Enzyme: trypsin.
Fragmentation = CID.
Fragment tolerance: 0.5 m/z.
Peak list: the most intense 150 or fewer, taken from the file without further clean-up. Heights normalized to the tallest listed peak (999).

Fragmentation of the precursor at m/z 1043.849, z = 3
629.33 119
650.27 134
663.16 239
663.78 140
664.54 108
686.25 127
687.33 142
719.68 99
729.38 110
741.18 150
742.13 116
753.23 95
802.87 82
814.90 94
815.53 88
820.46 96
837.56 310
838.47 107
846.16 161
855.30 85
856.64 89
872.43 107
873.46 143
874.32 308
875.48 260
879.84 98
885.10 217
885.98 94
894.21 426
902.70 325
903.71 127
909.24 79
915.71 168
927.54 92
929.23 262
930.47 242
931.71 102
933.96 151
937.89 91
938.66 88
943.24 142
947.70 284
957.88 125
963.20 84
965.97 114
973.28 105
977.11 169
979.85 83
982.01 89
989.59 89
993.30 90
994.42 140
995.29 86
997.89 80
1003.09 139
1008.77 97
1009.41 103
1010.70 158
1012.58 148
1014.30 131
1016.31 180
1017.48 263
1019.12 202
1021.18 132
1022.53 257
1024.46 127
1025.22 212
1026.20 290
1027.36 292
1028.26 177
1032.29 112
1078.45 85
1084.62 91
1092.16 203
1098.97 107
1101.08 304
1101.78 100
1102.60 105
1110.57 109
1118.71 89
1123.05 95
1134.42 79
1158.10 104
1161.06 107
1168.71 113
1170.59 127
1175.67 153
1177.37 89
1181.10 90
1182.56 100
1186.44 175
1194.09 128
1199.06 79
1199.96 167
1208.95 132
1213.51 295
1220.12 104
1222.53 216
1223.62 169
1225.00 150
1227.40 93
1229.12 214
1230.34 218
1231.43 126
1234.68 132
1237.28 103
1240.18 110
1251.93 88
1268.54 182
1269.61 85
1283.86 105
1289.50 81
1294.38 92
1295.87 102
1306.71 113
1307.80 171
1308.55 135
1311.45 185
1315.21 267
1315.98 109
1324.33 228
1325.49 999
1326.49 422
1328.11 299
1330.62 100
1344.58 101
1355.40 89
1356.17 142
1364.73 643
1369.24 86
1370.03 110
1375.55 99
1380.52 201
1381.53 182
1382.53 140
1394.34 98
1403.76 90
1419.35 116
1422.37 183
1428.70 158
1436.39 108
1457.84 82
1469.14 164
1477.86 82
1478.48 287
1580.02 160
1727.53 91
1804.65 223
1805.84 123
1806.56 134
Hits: {"N[+0.9840]GNPVAENFRVEEFSLPDALNEGQVQVR": "uncertain, 55%", "NGN[+0.9840]PVAENFRVEEFSLPDALNEGQVQVR": "outside chance, 20%", "NGNPVAEN[+0.9840]FRVEEFSLPDALNEGQVQVR": "outside chance, 10%"}
Fragment annotation, taking the likeliest candidate:
629.33  y(5)
686.25  y(6)
729.38  b(13)^2 or y(19)^3
802.87  b(14)^2
894.21  b(16)-H2O^2 or b(16)-NH3^2
902.70  b(16)^2
929.23  y(8)
965.97  y(17)^2
1008.77  b(18)^2
1101.08  b(20)^2
1158.10  b(21)^2 or y(20)-H2O^2
1222.53  b(22)^2
1315.21  b(24)^2 or y(23)-H2O^2
1325.49  y(12)
1326.49  y(12) iso1
1364.73  b(25)^2
1428.70  b(26)^2
1804.65  b(16)
1805.84  b(16) iso1